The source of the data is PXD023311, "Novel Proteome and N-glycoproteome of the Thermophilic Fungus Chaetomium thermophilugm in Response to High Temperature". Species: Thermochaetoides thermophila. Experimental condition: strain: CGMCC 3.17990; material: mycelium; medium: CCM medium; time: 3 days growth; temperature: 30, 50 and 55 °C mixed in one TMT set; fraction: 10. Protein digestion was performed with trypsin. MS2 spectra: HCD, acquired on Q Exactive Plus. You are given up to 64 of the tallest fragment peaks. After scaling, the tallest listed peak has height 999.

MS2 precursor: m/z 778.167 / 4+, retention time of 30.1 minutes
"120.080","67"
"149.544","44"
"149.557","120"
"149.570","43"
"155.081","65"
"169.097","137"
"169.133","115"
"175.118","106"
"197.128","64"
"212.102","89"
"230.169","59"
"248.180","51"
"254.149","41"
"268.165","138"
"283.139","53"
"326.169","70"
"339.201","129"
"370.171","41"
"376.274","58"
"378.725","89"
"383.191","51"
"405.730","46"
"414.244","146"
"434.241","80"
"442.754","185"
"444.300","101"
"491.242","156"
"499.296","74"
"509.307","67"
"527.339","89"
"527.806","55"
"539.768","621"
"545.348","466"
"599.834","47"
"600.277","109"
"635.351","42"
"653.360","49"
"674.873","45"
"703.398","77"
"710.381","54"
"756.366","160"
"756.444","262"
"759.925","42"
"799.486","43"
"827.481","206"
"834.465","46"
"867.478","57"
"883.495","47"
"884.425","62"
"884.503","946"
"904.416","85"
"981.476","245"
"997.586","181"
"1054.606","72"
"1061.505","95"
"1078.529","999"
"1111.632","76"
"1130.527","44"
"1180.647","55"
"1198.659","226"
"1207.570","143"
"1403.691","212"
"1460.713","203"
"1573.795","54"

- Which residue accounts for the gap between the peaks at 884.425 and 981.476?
  Measured gap 97.051 versus residue mass 97.053: a match to proline (P).

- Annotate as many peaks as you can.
  y1 175.118, y4 600.277, y6 756.366, y7 884.425, y8 981.476, y8++ 491.242, y9 1078.529, y9++ 539.768, y10 1207.570, y12 1403.691, y13 1460.713, y14 1573.795, b2 444.300, b3 545.348, b5 756.444, b6 827.481, b7 884.503, b8 997.586, b9 1054.606, b10 1111.632, b11 1198.659, y6-NH3++ 370.171, y9-NH3 1061.505, b3-H2O 527.339, b7-NH3 867.478, b11-H2O 1180.647, a6 799.486, int(GP) 155.081, int(PA) 169.097, int(PV-CO) 169.133, int(PV) 197.128, int(PN) 212.102, int(GPV) 254.149, int(PAV) 268.165, int(PNA) 283.139, int(PVE) 326.169, int(PAVA) 339.201, int(GPVE) 383.191, int(PAVALG) 509.307, imm F 120.080, intact tag 230.169

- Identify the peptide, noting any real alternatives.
  [+229.1629]-TITPNAGIGGSPAVALGPVEPPQGVYFDR
Certainty: very high, 99%

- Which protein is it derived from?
  Alpha-ketoglutarate dehydrogenase subunit 4, mitochondrial (KGD4, P9WES8, Chaetomium thermophilum), residues 73 to 101.